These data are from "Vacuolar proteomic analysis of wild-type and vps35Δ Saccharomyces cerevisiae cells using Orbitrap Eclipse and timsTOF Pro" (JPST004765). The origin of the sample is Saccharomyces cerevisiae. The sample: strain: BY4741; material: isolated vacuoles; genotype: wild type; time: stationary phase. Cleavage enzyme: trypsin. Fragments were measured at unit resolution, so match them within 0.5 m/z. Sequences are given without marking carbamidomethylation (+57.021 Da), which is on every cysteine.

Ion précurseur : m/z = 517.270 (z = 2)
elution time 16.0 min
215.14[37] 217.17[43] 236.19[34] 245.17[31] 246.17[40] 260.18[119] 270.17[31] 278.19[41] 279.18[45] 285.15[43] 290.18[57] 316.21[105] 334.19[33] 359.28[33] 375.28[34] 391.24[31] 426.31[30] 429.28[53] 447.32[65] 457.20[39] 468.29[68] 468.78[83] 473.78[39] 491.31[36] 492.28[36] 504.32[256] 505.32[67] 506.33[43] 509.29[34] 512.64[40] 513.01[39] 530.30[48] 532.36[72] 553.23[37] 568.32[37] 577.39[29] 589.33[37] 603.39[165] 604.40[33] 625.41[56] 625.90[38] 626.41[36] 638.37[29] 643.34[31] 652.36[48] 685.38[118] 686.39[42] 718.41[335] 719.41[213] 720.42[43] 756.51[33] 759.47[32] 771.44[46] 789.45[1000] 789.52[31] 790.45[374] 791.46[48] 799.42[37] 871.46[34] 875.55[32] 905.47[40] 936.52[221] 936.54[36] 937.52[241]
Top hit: PFADVLSER
Estimated probability: 99%
Formula: C46H72N12O15; Calculated monoisotopic mass: 1032.5240 Da; Share of listed intensity explained: 48%; Bond coverage: 6 of 8; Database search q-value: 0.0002; Taxon: Saccharomyces cerevisiae; Order taken from the database: S7-R9
Peak identities:
y7+	789.45
y6+	718.41
y4+	504.32
y8+	936.52
y5+	603.39
b3+	316.21
y8++	468.78
y4+ isotope	505.32
b6-H2O+	625.41
b5+	530.30
y7-H2O+	771.44
a2+	217.17
y5+ isotope	604.40
y3+	391.24
b2+	245.17
b6+	643.34